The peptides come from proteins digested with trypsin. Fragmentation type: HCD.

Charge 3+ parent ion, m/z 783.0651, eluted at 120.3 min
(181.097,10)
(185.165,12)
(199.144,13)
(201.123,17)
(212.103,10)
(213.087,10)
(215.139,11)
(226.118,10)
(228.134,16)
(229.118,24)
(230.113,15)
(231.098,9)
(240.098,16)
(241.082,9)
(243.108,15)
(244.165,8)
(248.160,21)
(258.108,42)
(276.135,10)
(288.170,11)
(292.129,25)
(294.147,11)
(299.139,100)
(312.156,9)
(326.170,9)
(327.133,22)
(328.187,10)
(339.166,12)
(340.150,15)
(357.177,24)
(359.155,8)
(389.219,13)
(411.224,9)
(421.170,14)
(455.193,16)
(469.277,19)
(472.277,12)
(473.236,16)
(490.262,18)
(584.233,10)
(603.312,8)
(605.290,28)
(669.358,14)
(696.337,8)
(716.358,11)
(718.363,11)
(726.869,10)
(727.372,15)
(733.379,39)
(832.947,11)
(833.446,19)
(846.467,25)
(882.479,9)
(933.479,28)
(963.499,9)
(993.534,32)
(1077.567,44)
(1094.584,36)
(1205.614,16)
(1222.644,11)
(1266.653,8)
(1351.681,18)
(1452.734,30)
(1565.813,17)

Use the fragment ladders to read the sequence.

The precursor at m/z 783.0651 with charge 3+ has a neutral mass of 2346.173 Da.

For the y series, read from the C-terminus and start from water plus a proton (19.018):
y2 248.160: +229.142 = tentatively K + T, order unknown
y4 490.262: +242.102 = tentatively N + Q, order unknown
y5 605.290: +115.028 = D
y6 733.379: +128.089 = K
y7 846.467: +113.088 = L/I
y8 993.534: +147.067 = F
y9 1094.584: +101.050 = T
y10 1222.644: +128.060 = Q
y11 1351.681: +129.037 = E
y12 1452.734: +101.053 = T
y13 1565.813: +113.079 = L/I
From the last y ion to the intact peptide (MH+): 781.37 = an unresolved gap

In the b series, reading runs from the N-terminus and begins at a proton (1.007):
b2 327.133: +326.126 = possibly Y + Y
b3 455.193: +128.060 = Q
b4 584.233: +129.040 = E

Between the cleavages of b 584.233 and y 1565.813, by the precursor mass: 198.14 = possibly V + V

Together the steps give <326.126>QE<198.14>LTEQTFLKD<242.102><229.142>, with each open stretch written as its mass. Any L could be I.

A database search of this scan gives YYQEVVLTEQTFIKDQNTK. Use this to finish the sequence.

YY weighs 326.127, for the gap of 326.126.
VV weighs 198.137, for the gap of 198.14.
QN weighs 242.102, for the gap of 242.102.
TK weighs 229.143, for the gap of 229.142.
Peptide mass: 2346.174 Da (calculated).

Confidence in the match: near certain, 99%
Fragment annotation: 248.160: y2, 490.262: y4, 605.290: y5, 733.379: y6, 846.467: y7, 993.534: y8, 1094.584: y9, 1222.644: y10, 1351.681: y11, 1452.734: y12, 726.869: y12(2+), 1565.813: y13, 832.947: y14(2+), 882.479: y15(2+), 327.133: b2, 455.193: b3, 584.233: b4, 473.236: y4-NH3, 716.358: y6-NH3, 1077.567: y9-NH3, 1205.614: y10-NH3, 603.312: y10-NH3(2+), 718.363: y12-NH3(2+), 299.139: a2, 199.144: VV internal, 201.123: EV-CO internal, 212.103: QT-H2O internal, 213.087: TE-H2O internal, 215.139: LT internal, 229.118: EV internal, 230.113: QT internal, 231.098: TE internal, 240.098: QE-H2O internal, 243.108: QN internal, 258.108: QE internal, 292.129: YQ internal, 328.187: EVV internal, 339.166: QEV-H2O internal, 357.177: QEV internal, 359.155: TEQ internal, 421.170: YQE internal, 727.372: y12(2+)+i, 833.446: y14(2+)+i